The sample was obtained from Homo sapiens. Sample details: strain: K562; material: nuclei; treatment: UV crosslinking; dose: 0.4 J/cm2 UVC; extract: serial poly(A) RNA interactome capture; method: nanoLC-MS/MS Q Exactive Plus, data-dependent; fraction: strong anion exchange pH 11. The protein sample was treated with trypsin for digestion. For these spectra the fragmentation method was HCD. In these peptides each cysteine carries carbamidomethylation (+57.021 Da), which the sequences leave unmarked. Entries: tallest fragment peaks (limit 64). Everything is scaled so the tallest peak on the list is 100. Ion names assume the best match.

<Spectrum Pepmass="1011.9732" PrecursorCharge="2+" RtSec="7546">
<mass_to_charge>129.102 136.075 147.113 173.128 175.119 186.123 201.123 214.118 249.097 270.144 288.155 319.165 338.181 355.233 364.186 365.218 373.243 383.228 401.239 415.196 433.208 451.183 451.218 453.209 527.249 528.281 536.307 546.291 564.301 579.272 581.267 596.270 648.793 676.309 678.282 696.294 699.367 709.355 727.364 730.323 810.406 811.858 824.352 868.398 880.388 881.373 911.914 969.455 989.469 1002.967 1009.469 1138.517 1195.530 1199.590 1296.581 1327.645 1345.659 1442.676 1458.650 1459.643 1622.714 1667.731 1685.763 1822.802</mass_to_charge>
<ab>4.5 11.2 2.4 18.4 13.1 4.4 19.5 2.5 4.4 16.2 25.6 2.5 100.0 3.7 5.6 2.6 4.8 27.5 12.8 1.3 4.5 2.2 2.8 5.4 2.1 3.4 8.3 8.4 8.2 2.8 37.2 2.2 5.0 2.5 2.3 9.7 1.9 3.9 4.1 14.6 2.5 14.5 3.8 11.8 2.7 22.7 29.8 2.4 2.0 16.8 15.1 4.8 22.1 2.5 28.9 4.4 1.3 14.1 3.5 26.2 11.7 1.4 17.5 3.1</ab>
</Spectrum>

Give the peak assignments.
y1 = 175.119, y2 = 338.181, y3 = 453.209, y4 = 581.267, y5 = 696.294, y6 = 824.352, y7 = 881.373, y8 = 1009.469, y9 = 1138.517, y10 = 1195.530, y11 = 1296.581, y11++ = 648.793, y12 = 1459.643, y12++ = 730.323, y13 = 1622.714, y13++ = 811.858, y14++ = 868.398, y15++ = 911.914, b2 = 201.123, b3 = 288.155, b4 = 401.239, b5 = 564.301, b6 = 727.364, b11 = 1199.590, b12 = 1327.645, b13 = 1442.676, b15 = 1685.763, y5-H2O = 678.282, b3-H2O = 270.144, b4-H2O = 383.228, b5-H2O = 546.291, b6-H2O = 709.355, b7-H2O = 810.406, a2 = 173.128, a4 = 373.243, a5 = 536.307, a6 = 699.367, parent-H2O++ = 1002.967, KG internal = 186.123, SLY internal = 364.186, YTGE internal = 451.183, SLYY internal = 527.249, Imm-Y = 136.075

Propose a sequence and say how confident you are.
SISLYYTGEKGQN[Deamidated]QDYR, 0.98